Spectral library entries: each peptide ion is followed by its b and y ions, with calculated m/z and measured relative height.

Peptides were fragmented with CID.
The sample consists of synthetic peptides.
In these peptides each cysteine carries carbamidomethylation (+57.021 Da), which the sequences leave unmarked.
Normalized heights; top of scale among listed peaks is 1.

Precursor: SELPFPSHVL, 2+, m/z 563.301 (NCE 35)
217.0819: 0.28 (b2) / 231.1703: 0.01 (y2) / 330.1660: 0.29 (b3) / 350.1949: 0.03 (y6^2+) / 368.2292: 0.01 (y3) / 398.7213: 0.23 (y7^2+) / 427.2187: 0.04 (b4) / 448.2191: 0.01 (b8^2+) / 455.2613: 0.38 (y4) / 455.2633: 0.38 (y8^2+)
497.7533: 0.17 (b9^2+) / 519.7845: 0.02 (y9^2+) / 552.3140: 0.26 (y5) / 574.2871: 0.10 (b5) / 671.3399: 0.01 (b6) / 699.3824: 0.03 (y6) / 758.3719: 0.01 (b7) / 796.4352: 1.00 (y7) / 895.4308: 0.01 (b8) / 909.5193: 0.09 (y8)
994.4993: 0.02 (b9) / 1038.5619: 0.01 (y9)

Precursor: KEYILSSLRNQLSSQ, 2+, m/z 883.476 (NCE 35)
258.1448: 0.04 (b2) / 321.1405: 0.03 (y3) / 411.2238: 0.01 (b7^2+) / 421.2082: 0.07 (b3) / 434.2245: 0.05 (y4) / 473.2592: 0.03 (y8^2+) / 534.2922: 0.15 (b4) / 560.2913: 0.02 (y10^2+) / 562.2831: 0.03 (y5) / 647.3763: 0.34 (b5)
666.8671: 0.21 (b11^2+) / 673.3754: 0.04 (y12^2+) / 676.3260: 0.06 (y6) / 723.4092: 0.66 (b12^2+) / 734.4083: 0.21 (b6) / 766.9252: 0.61 (b13^2+) / 810.4412: 0.91 (b14^2+) / 819.4283: 0.27 (y14^2+) / 821.4404: 0.12 (b7) / 832.4272: 0.59 (y7)
934.5244: 0.24 (b8) / 945.5112: 0.24 (y8) / 1032.5432: 0.63 (y9) / 1090.6255: 0.26 (b9) / 1119.5753: 1.00 (y10) / 1204.6685: 0.14 (b10) / 1232.6593: 0.60 (y11) / 1332.7271: 0.18 (b11) / 1345.7434: 0.16 (y12) / 1445.8110: 0.19 (b12)
1508.8068: 0.26 (y13) / 1532.8431: 0.05 (b13) / 1619.8751: 0.04 (b14) / 1637.8494: 0.10 (y14)

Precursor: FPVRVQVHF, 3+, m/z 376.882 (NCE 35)
152.0762: 0.01 (y2^2+) / 166.0863: 0.04 (y1) / 201.6104: 0.01 (y3^2+) / 245.1284: 0.03 (b2) / 250.6526: 0.01 (b4^2+) / 265.6397: 0.01 (y4^2+) / 300.1868: 0.01 (b5^2+) / 303.1452: 0.03 (y2) / 315.1739: 0.01 (y5^2+) / 344.1969: 0.01 (b3)
364.2161: 0.01 (b6^2+) / 393.2245: 0.01 (y6^2+) / 402.2136: 0.01 (y3) / 413.7503: 0.01 (b7^2+) / 442.7587: 0.25 (y7^2+) / 482.2798: 0.11 (b8^2+) / 491.2851: 1.00 (y8^2+) / 500.2980: 0.01 (b4) / 530.2722: 0.01 (y4) / 599.3664: 0.01 (b5)
629.3406: 0.01 (y5) / 727.4250: 0.01 (b6) / 785.4417: 0.01 (y6) / 826.4934: 0.01 (b7) / 884.5101: 0.01 (y7)

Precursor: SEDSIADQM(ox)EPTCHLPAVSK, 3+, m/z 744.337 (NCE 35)
217.0819: 0.02 (b2) / 234.1448: 0.01 (y2) / 251.1552: 0.01 (y5^2+) / 332.1089: 0.04 (b3) / 333.2133: 0.01 (y3) / 376.2267: 0.01 (y7^2+) / 404.2504: 0.01 (y4) / 419.1409: 0.04 (b4) / 456.2420: 0.01 (y8^2+) / 501.3031: 0.01 (y5)
506.7658: 0.01 (y9^2+) / 532.2249: 0.06 (b5) / 555.2922: 0.06 (y10^2+) / 603.2620: 0.04 (b6) / 614.3872: 0.01 (y6) / 619.8135: 0.02 (y11^2+) / 693.3312: 0.04 (y12^2+) / 718.2890: 0.03 (b7) / 751.4461: 0.01 (y7) / 814.8740: 0.31 (y14^2+)
846.3476: 0.01 (b8) / 850.3925: 1.00 (y15^2+) / 865.8535: 0.01 (b15^2+) / 906.9346: 0.13 (y16^2+) / 911.4767: 0.01 (y8) / 914.3798: 0.01 (b16^2+) / 950.4506: 0.19 (y17^2+) / 993.3830: 0.01 (b9) / 999.4326: 0.06 (b18^2+) / 1007.9641: 0.44 (y18^2+)
1042.9486: 0.01 (b19^2+) / 1109.5771: 0.01 (y10) / 1122.4255: 0.01 (b10) / 1219.4783: 0.01 (b11) / 1320.5260: 0.01 (b12) / 1480.5566: 0.01 (b13) / 1628.7407: 0.01 (y14)

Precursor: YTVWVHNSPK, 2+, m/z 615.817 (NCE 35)
244.1656: 0.07 (y2) / 265.1183: 0.09 (b2) / 331.1976: 0.09 (y3) / 341.1876: 0.02 (y6^2+) / 364.1867: 0.04 (b3) / 393.7003: 0.01 (b6^2+) / 434.2272: 0.12 (y7^2+) / 445.2405: 0.25 (y4) / 450.7218: 0.01 (b7^2+) / 483.7614: 0.93 (y8^2+)
534.2853: 0.15 (y9^2+) / 550.2660: 0.11 (b4) / 582.2994: 0.52 (y5) / 649.3344: 0.08 (b5) / 681.3679: 0.50 (y6) / 786.3933: 0.20 (b6) / 867.4471: 1.00 (y7) / 900.4363: 0.10 (b7) / 966.5156: 0.33 (y8) / 987.4683: 0.11 (b8)
1067.5632: 0.03 (y9) / 1084.5210: 0.02 (b9)

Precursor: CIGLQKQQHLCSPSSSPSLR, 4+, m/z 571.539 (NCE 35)
175.1190: 0.02 (y1) / 236.6475: 0.38 (y4^2+) / 274.1220: 0.02 (b2) / 280.1635: 0.09 (y5^2+) / 288.2030: 0.02 (y2) / 323.6796: 0.04 (y6^2+) / 331.1435: 0.03 (b3) / 365.1906: 0.01 (b9^3+) / 367.1956: 0.02 (y7^2+) / 375.2350: 0.12 (y3)
414.7234: 0.02 (b7^2+) / 415.7220: 0.10 (y8^2+) / 443.2190: 0.01 (y12^3+) / 444.2275: 0.03 (b4) / 456.2288: 0.03 (b11^3+) / 459.2380: 0.01 (y9^2+) / 472.2878: 1.00 (y4) / 485.2395: 0.08 (b12^3+) / 517.5904: 0.11 (b13^3+) / 528.5914: 0.06 (y14^3+)
539.2533: 0.04 (y10^2+) / 546.6011: 0.55 (b14^3+) / 559.3198: 0.44 (y5) / 595.7953: 0.10 (y11^2+) / 603.8242: 0.01 (b10^2+) / 604.6224: 0.18 (b16^3+) / 613.9758: 0.02 (y16^3+) / 636.9733: 0.02 (b17^3+) / 646.3519: 0.22 (y6) / 651.6705: 0.02 (y17^3+)
670.6777: 0.08 (y18^3+) / 683.8395: 0.05 (b11^2+) / 700.3810: 0.02 (b6) / 703.6787: 0.05 (b19^3+) / 708.3724: 0.02 (y19^3+) / 727.3556: 0.27 (b12^2+) / 728.3541: 0.12 (y13^2+) / 733.3839: 0.06 (y7) / 775.8820: 0.02 (b13^2+) / 792.3834: 0.02 (y14^2+)
819.3979: 0.26 (b14^2+) / 828.4396: 0.01 (b7) / 830.4366: 0.01 (y8) / 856.4308: 0.01 (y15^2+) / 862.9140: 0.23 (b15^2+) / 906.4300: 0.24 (b16^2+) / 917.4687: 0.01 (y9) / 1005.5129: 0.01 (y18^2+) / 1077.4994: 0.01 (y10)

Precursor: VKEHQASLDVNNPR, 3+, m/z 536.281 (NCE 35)
175.1190: 0.06 (y1) / 179.1103: 0.01 (b3^2+) / 228.1707: 0.04 (b2) / 272.1717: 0.17 (y2) / 300.1666: 0.06 (y5^2+) / 311.6690: 0.04 (b5^2+) / 347.1876: 0.13 (b6^2+) / 357.2133: 0.04 (b3) / 357.6801: 0.04 (y6^2+) / 386.2146: 0.23 (y3)
390.7036: 0.16 (b7^2+) / 414.2221: 0.07 (y7^2+) / 447.2456: 0.38 (b8^2+) / 457.7382: 0.02 (y8^2+) / 493.2567: 0.05 (y9^2+) / 494.2722: 0.13 (b4) / 500.2576: 1.00 (y4) / 504.7591: 0.71 (b9^2+) / 554.2933: 0.48 (b10^2+) / 557.2860: 0.04 (y10^2+)
599.3260: 0.49 (y5) / 611.3148: 0.19 (b11^2+) / 622.3307: 0.09 (b5) / 625.8154: 0.07 (y11^2+) / 668.3362: 0.20 (b12^2+) / 690.3367: 0.19 (y12^2+) / 693.3679: 0.09 (b6) / 714.3529: 0.75 (y6) / 754.3842: 0.10 (y13^2+) / 780.3999: 0.11 (b7)
827.4370: 0.16 (y7) / 893.4839: 0.08 (b8) / 914.4690: 0.10 (y8) / 985.5061: 0.05 (y9) / 1008.5109: 0.09 (b9) / 1107.5793: 0.01 (b10) / 1113.5647: 0.01 (y10) / 1250.6237: 0.01 (y11)

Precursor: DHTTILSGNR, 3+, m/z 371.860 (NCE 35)
145.0846: 0.01 (y2^2+) / 175.1190: 0.63 (y1) / 217.1113: 0.32 (y4^2+) / 228.0979: 0.10 (b4^2+) / 253.0931: 0.05 (b2) / 273.6534: 0.54 (y5^2+) / 284.6399: 0.08 (b5^2+) / 289.1619: 0.05 (y2) / 330.1954: 0.02 (y6^2+) / 341.1819: 0.55 (b6^2+)
346.1833: 0.29 (y3) / 354.1408: 0.36 (b3) / 384.6980: 0.34 (b7^2+) / 413.2087: 0.04 (b8^2+) / 431.2431: 0.01 (y8^2+) / 433.2154: 1.00 (y4) / 455.1885: 0.16 (b4) / 470.2302: 0.02 (b9^2+) / 546.2994: 0.13 (y5) / 568.2725: 0.64 (b5)
659.3835: 0.01 (y6) / 681.3566: 0.16 (b6) / 768.3887: 0.01 (b7)

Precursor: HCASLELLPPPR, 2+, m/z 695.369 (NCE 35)
272.1717: 0.03 (y2) / 298.0968: 0.16 (b2) / 369.1339: 0.10 (b3) / 369.2245: 0.10 (y3) / 406.1920: 0.02 (b7^2+) / 411.2476: 0.01 (y7^2+) / 456.1660: 0.03 (b4) / 466.2773: 1.00 (y4) / 511.2604: 0.01 (b9^2+) / 511.3057: 0.01 (y9^2+)
559.7868: 0.01 (b10^2+) / 569.2501: 0.07 (b5) / 579.3613: 0.27 (y5) / 608.3132: 0.04 (b11^2+) / 626.8395: 0.08 (y11^2+) / 698.2927: 0.01 (b6) / 811.3767: 0.13 (b7) / 821.4880: 0.14 (y7) / 924.4608: 0.71 (b8) / 934.5720: 0.08 (y8)
1021.5135: 0.25 (b9) / 1021.6041: 0.25 (y9) / 1092.6411: 0.48 (y10) / 1118.5663: 0.01 (b10) / 1215.6190: 0.03 (b11) / 1252.6719: 0.18 (y11)

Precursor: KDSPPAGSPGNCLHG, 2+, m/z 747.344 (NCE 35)
213.0982: 0.04 (y2) / 244.1292: 0.04 (b2) / 326.1823: 0.03 (y3) / 327.1663: 0.01 (b7^2+) / 331.1612: 0.09 (b3) / 419.2087: 0.01 (b9^2+) / 421.1847: 0.01 (y8^2+) / 428.2140: 0.04 (b4) / 485.2140: 0.01 (y10^2+) / 486.2129: 0.06 (y4)
525.2667: 0.05 (b5) / 533.7404: 0.05 (y11^2+) / 582.2667: 0.87 (y12^2+) / 584.7562: 0.06 (b12^2+) / 596.3038: 0.11 (b6) / 600.2559: 0.06 (y5) / 625.7828: 0.32 (y13^2+) / 641.2982: 0.22 (b13^2+) / 653.3253: 0.10 (b7) / 657.2773: 0.06 (y6)
683.2962: 0.08 (y14^2+) / 709.8277: 1.00 (b14^2+) / 740.3574: 0.16 (b8) / 754.3301: 0.26 (y7) / 837.4101: 0.01 (b9) / 841.3621: 0.13 (y8) / 894.4316: 0.02 (b10) / 898.3836: 0.26 (y9) / 969.4207: 0.06 (y10) / 1008.4745: 0.06 (b11)
1066.4735: 0.30 (y11) / 1163.5262: 0.33 (y12) / 1168.5051: 0.05 (b12) / 1250.5582: 0.15 (y13) / 1281.5892: 0.34 (b13) / 1365.5852: 0.07 (y14)

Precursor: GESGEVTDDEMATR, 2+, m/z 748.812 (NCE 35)
274.1034: 0.04 (b3) / 276.1666: 0.04 (y2) / 331.1248: 0.01 (b4) / 347.2037: 0.09 (y3) / 419.1740: 0.01 (y7^2+) / 460.1674: 0.07 (b5) / 469.6978: 0.01 (y8^2+) / 478.2442: 0.07 (y4) / 519.2321: 0.01 (y9^2+) / 559.2358: 0.21 (b6)
607.2868: 0.06 (y5) / 612.2640: 0.01 (y11^2+) / 655.7801: 0.30 (y12^2+) / 660.2835: 0.08 (b7) / 720.3014: 0.01 (y13^2+) / 722.3138: 0.11 (y6) / 775.3104: 0.05 (b8) / 837.3407: 0.29 (y7) / 890.3374: 0.03 (b9) / 938.3884: 1.00 (y8)
1019.3800: 0.07 (b10) / 1037.4568: 0.46 (y9) / 1150.4205: 0.06 (b11) / 1166.4994: 0.03 (y10) / 1221.4576: 0.06 (b12) / 1223.5209: 0.07 (y11) / 1310.5529: 0.06 (y12) / 1322.5052: 0.04 (b13)

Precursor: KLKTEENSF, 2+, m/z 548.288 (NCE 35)
166.0863: 0.20 (y1) / 236.1681: 0.01 (b4^2+) / 242.1863: 0.21 (b2) / 253.1183: 0.62 (y2) / 300.6894: 0.02 (b5^2+) / 365.2107: 0.02 (b6^2+) / 367.1612: 0.08 (y3) / 370.2813: 0.28 (b3) / 422.2322: 0.14 (b7^2+) / 427.6982: 0.01 (y7^2+)
465.7482: 1.00 (b8^2+) / 471.3289: 0.05 (b4) / 484.2402: 0.12 (y8^2+) / 496.2038: 0.10 (y4) / 600.3715: 0.18 (b5) / 625.2464: 0.04 (y5) / 726.2941: 0.17 (y6) / 729.4141: 0.26 (b6) / 843.4570: 0.45 (b7) / 854.3890: 0.35 (y7)
930.4891: 0.16 (b8) / 967.4731: 0.48 (y8)